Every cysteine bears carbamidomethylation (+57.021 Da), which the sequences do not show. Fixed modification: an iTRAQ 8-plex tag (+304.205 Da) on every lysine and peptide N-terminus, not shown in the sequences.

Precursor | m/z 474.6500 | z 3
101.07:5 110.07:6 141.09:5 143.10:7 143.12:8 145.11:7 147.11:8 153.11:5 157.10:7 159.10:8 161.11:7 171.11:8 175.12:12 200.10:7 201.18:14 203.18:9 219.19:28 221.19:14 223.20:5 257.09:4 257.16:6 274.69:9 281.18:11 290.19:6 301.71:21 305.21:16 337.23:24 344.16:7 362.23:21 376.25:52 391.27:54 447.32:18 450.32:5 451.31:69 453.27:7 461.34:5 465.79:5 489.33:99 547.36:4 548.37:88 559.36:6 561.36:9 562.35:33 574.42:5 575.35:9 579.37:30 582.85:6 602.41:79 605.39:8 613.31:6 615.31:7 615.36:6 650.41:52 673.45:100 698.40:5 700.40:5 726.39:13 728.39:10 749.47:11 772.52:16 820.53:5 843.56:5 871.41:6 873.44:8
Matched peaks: y1 at 451.31, y2 at 579.37, y2 2+ at 290.19, y3 at 650.41, y4 at 749.47, b1 at 376.25, b2 at 489.33, b3 at 602.41, b4 at 673.45, b5 at 772.52, b6 at 843.56, y2-H2O at 561.36, y2-NH3 at 562.35, a2 at 461.34, a3 at 574.42, internal AV-CO at 143.12, internal AV at 171.11, internal AQ at 200.10, immonium Q at 101.07, intact tag at 305.21
Top candidate: AIIAVAQK (99%)
Molecular formula: C51[13C]14H116N16[15N]2O16
Error: +3.8 ppm
Intensity explained: 54%
Backbone bonds with an ion: 7 of 7
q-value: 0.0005
Protein match: Uncharacterized protein (PTTT1_LOCUS22169, A0A8J9X2B5)
Observed mass: 1420.928 Da

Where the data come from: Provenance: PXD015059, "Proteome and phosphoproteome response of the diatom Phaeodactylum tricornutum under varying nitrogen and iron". Species sampled: Phaeodactylum tricornutum. Conditions of this sample: material: cells. The protease used was trypsin. The instrument was LTQ Orbitrap Velos.